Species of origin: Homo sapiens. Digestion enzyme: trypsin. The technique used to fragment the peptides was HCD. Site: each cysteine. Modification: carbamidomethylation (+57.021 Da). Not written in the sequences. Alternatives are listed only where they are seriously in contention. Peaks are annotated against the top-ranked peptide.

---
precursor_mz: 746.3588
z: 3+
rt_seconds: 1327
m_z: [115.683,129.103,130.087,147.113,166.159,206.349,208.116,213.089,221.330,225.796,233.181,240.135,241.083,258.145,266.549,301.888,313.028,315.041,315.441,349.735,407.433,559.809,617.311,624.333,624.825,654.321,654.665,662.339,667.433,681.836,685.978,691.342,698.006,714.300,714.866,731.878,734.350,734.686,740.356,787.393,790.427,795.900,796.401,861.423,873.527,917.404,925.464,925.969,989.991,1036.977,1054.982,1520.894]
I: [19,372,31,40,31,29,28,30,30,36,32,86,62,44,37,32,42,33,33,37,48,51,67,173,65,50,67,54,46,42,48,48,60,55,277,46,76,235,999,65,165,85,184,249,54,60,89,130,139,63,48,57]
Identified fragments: {"y1-H2O": 129.103, "y1-NH3": 130.087, "y1": 147.113, "b2-H2O": 241.083, "y2-H2O": 258.145, "y9^2+": 559.809, "y15^3+": 617.311, "y10^2+": 624.333, "y5": 662.339, "y11^2+": 681.836, "parent-H2O^3+": 740.356, "y13-NH3^2+": 787.393, "y6": 790.427, "y13^2+": 795.900, "y14^2+": 861.423, "b15^2+": 917.404, "y15^2+": 925.464, "y15^2+ 13C": 925.969, "y16^2+": 989.991, "b17-H2O^2+": 1036.977}
Proposed peptide: EEEKMEVDEAEKKEEKEK
Conf.: firm
PTMs: none
Chemical formula: C92H153N23O39S
Calculated mass: 2236.0417 Da
Precursor error: +5.8 ppm
Explained intensity: 60%
Backbone bonds with an ion: 11 of 17
Organism: Homo sapiens
Order taken from the database: E6-V7, A10-K12, K16-E17